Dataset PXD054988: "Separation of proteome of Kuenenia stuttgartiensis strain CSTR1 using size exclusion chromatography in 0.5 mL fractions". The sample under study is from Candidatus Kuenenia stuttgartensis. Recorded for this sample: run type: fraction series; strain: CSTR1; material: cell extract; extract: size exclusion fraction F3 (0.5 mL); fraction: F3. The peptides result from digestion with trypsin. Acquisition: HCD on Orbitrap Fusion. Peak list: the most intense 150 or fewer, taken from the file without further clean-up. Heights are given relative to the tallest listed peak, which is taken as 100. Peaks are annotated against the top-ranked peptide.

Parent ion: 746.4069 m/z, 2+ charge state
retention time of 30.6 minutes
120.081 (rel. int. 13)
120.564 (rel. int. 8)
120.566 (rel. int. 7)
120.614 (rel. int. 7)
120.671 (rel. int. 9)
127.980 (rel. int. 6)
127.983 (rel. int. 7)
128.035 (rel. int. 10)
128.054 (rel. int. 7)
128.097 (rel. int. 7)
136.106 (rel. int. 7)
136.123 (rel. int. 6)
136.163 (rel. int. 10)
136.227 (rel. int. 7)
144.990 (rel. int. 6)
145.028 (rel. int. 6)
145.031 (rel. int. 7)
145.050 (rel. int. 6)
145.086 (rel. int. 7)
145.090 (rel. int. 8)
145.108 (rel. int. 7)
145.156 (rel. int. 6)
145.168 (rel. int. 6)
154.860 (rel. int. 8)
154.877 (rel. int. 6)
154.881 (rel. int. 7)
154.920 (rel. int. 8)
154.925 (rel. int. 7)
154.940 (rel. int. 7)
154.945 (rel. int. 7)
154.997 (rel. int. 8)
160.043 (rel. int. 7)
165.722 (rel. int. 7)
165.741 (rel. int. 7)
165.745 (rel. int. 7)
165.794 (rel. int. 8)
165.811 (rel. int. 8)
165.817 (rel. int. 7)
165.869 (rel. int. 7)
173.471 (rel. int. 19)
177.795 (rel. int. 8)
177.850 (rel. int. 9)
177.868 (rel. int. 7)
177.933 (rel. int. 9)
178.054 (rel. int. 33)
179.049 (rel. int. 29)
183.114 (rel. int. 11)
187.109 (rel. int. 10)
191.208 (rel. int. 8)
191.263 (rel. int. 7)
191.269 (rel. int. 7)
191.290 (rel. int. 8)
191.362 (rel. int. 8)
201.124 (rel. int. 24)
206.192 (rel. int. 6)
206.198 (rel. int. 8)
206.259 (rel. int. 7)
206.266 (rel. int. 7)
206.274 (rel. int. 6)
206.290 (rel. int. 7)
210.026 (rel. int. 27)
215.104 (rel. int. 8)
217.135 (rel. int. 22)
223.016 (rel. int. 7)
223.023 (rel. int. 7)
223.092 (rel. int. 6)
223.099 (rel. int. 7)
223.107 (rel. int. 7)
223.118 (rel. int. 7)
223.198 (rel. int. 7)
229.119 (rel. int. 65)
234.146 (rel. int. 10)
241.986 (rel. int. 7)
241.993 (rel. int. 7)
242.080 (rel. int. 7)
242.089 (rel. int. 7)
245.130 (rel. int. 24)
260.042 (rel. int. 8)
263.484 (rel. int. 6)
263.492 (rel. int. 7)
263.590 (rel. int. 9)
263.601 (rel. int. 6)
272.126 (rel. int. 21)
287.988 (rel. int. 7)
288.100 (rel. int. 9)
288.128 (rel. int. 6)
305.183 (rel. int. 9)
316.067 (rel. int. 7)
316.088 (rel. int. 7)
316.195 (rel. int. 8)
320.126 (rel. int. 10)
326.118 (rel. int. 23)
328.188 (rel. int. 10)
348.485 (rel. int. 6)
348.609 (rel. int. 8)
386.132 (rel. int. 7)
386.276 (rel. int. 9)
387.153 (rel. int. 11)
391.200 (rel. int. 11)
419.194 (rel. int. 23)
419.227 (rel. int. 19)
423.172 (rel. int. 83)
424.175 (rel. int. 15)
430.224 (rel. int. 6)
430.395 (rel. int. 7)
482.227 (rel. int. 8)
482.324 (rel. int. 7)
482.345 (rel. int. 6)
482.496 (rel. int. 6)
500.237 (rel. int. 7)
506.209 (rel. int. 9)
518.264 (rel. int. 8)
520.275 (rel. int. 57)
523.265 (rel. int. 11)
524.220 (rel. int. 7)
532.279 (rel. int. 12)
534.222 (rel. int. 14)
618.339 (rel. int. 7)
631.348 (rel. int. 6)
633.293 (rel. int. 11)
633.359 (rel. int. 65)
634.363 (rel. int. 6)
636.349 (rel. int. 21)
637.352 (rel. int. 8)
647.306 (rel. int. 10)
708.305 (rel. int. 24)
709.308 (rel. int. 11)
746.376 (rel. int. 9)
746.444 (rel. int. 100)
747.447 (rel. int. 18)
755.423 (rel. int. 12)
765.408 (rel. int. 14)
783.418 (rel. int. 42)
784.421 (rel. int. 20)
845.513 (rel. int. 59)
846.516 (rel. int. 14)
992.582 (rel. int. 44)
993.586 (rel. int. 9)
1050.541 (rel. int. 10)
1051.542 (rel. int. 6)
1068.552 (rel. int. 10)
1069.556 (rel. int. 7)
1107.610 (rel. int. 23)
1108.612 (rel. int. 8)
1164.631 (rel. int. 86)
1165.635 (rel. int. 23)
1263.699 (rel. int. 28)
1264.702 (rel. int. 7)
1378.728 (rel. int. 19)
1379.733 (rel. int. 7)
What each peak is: 120.081: imm. F, 201.124: a2, 229.119: b2, 234.146: y2, 272.126: int(DVG), 305.183: y3, 320.126: int(GDF), 328.188: b3, 387.153: int(DVGD), 419.194: int(VGDF), 419.227: y4, 482.227: b5-H2O, 500.237: b5, 520.275: y5, 633.359: y6, 634.363: y6 isotope, 647.306: b6, 845.513: y8, 846.516: y8 isotope, 992.582: y9, 993.586: y9 isotope, 1107.610: y10, 1108.612: y10 isotope, 1164.631: y11, 1165.635: y11 isotope, 1263.699: y12, 1264.702: y12 isotope, 1378.728: y13, 1379.733: y13 isotope
Top candidate: IDVGDFVIITNASK [firm]
Precursor error: +0.8 ppm
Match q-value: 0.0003
From protein: Large ribosomal subunit protein uL13 (rplM, Q1Q7L6)
Position in protein: 48-61
Precursor neutral mass: 1490.799 Da
Peptide ends: one end was not made by the enzyme
Order taken from the database: V7-I8, S13-K14